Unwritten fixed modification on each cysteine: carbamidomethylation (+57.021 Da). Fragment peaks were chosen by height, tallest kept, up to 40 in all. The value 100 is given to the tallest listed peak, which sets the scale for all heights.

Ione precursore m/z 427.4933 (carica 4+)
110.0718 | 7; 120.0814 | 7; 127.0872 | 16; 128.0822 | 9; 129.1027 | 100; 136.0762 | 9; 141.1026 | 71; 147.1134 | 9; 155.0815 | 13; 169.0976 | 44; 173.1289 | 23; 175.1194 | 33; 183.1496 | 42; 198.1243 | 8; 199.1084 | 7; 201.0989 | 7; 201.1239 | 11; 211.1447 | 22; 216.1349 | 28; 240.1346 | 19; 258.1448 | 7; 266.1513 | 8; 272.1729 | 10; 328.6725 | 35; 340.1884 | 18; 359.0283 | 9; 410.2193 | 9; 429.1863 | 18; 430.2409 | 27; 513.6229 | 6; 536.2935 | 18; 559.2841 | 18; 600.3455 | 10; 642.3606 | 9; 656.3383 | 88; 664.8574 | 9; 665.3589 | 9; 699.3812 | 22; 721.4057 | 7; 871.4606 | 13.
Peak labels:
175.1194 → y1
272.1729 → y2
430.2409 → y4
559.2841 → y5
656.3383 → y6
328.6725 → y6²⁺
871.4606 → y8
536.2935 → y10²⁺
600.3455 → y11²⁺
664.8574 → y12²⁺
721.4057 → y13²⁺
513.6229 → y14³⁺
169.0976 → b2
266.1513 → b3
141.1026 → a2
173.1289 → int(SI-CO)
183.1496 → int(PI-CO)
198.1243 → int(KS-H2O)
199.1084 → int(TP)
201.1239 → int(SI)
211.1447 → int(PI)
216.1349 → int(KS)
240.1346 → int(EK-H2O)
258.1448 → int(EK)
340.1884 → int(PIE)
665.3589 → y12²⁺ M+1
Peptide call: PAPIEKSISKPEGTPR
Reliability: 99%
Monoisotopic mass: 1705.9363 Da; Mass error: +4.6 ppm; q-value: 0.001; Precursor neutral mass: 1705.944 Da; Peptide ends: one end was not made by the enzyme; Stretches of unproven order: P1-A2, S7-I8, S9-K10, G13-T14

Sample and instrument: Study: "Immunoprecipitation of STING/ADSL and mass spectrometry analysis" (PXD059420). The biological source of the sample is Homo sapiens. Enzyme used for proteolysis: trypsin. Instrument: LTQ Orbitrap Elite; fragmentation: HCD.